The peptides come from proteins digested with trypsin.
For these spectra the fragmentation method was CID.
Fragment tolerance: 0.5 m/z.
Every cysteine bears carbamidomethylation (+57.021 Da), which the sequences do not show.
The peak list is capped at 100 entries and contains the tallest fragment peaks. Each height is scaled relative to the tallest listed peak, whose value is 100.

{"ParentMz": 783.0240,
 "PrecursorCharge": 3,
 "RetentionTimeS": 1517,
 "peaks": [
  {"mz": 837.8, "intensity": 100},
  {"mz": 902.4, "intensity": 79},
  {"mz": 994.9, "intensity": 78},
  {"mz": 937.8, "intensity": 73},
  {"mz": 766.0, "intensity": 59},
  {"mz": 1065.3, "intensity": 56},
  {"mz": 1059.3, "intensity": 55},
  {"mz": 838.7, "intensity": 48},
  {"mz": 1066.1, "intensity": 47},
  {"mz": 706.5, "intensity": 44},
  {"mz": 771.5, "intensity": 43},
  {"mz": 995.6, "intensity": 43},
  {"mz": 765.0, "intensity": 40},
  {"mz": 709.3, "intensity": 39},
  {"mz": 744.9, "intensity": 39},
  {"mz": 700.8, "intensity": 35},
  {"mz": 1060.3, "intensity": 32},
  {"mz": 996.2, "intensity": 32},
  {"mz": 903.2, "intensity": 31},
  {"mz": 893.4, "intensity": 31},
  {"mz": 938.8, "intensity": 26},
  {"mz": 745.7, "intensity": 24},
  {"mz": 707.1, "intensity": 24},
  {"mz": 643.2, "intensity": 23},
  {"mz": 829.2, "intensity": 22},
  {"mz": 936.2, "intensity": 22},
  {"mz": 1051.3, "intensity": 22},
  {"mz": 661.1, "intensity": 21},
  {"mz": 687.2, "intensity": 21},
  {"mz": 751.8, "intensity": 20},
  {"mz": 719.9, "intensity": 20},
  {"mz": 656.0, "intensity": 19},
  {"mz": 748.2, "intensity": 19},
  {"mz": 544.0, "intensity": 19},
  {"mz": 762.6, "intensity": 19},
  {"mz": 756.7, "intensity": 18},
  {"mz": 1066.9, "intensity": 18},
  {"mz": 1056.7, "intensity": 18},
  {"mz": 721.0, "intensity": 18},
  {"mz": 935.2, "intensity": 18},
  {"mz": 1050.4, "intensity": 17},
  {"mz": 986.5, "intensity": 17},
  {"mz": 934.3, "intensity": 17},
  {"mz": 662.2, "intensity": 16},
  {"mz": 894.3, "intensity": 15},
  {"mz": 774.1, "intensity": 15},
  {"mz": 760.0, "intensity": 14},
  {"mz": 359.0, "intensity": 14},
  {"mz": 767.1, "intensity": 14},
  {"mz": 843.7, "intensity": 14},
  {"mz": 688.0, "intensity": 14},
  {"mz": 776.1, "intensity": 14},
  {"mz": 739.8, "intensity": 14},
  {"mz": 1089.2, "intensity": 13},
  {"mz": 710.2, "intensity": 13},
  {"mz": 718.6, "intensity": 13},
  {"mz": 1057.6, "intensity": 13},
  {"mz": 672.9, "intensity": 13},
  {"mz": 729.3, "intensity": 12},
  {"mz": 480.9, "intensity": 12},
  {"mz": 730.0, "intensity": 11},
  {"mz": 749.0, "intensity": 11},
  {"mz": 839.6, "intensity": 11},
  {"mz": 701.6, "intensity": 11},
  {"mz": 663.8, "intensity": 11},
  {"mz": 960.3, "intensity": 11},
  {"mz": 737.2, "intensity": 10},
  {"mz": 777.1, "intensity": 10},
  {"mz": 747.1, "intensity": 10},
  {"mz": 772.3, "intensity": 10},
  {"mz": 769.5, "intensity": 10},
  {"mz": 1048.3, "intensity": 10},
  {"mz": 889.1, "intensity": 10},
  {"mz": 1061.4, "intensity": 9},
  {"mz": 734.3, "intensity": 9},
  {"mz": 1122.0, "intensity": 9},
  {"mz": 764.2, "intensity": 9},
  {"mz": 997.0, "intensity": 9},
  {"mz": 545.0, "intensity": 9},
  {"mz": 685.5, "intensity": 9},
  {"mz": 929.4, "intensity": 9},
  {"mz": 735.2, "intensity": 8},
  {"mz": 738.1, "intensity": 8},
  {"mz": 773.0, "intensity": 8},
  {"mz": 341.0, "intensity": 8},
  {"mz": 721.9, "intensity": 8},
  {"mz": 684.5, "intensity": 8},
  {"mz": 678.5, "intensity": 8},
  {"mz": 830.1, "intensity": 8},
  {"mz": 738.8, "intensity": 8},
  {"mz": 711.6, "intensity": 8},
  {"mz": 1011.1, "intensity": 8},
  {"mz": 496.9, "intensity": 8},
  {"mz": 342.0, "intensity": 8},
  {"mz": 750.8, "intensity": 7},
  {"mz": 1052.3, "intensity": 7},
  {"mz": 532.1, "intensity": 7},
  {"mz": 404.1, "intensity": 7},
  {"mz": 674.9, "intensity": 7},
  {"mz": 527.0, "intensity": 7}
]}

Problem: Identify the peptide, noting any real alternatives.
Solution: NDENAEGEDGKVEAIDEKGEAK, high

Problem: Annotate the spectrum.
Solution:
* 837.8 = y16^2+
* 902.4 = y17^2+
* 994.9 = y19^2+
* 937.8 = y18^2+
* 1065.3 = b20^2+
* 1059.3 = y20^2+
* 744.9 = y14^2+
* 730.0 = b14^2+
* 678.5 = y13-18^2+
* 496.9 = y14^3+
* 404.1 = y4

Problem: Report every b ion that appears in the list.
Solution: b14 and b20.

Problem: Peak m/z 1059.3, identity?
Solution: m/z 1059.3 is labelled y20^2+, which refers to the last 20 residues (ENAEGEDGKVEAIDEKGEAK), charge 2+.

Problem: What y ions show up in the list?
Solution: y4, y14, y16, y17, y18, y19 and y20.